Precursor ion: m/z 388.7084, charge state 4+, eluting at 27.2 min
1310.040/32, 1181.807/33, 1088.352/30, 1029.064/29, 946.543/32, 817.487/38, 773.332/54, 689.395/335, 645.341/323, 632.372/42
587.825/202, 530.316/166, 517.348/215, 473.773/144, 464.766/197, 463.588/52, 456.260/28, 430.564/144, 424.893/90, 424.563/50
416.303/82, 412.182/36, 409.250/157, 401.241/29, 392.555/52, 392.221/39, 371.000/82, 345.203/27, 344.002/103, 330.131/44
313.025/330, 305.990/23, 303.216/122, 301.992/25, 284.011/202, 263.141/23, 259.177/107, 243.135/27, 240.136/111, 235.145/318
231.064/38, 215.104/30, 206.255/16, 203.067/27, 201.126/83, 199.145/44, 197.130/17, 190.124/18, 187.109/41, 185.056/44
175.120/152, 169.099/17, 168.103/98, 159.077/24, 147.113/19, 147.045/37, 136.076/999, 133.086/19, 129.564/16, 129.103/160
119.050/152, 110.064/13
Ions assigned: 136.076 [imm(Y)]; 175.120 [y1]; 187.109 [VD-CO internal]; 203.067 [DD-CO internal]; 215.104 [VD internal]; 231.064 [DD internal]; 235.145 [a2]; 243.135 [IE internal]; 259.177 [y4^2]; 263.141 [b2]; 303.216 [y2]; 330.131 [VDD internal]; 345.203 [y6^2]; 392.221 [y10^3]; 392.555 [y10^3 13C]; 409.250 [y7^2]; 416.303 [y3]; 430.564 [y11^3]; 463.588 [y12^3]; 464.766 [y8-H2O^2]; 473.773 [y8^2]; 517.348 [y4]; 530.316 [y9^2]; 587.825 [y10^2]; 632.372 [y5]; 645.341 [y11^2]; 689.395 [y6]; 817.487 [y7]; 946.543 [y8]
Proposed peptides:
  YVDDIEKGN(deam)TIKR | 99%
Modified residues: deamidation on N9
Monoisotopic mass: 1550.7940 Da
Intensity explained: 67%
Bond coverage: 12 of 12
Order taken from the database: none

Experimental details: Sample from Homo sapiens. Enzyme used for proteolysis: trypsin. Fragment ions were generated by HCD.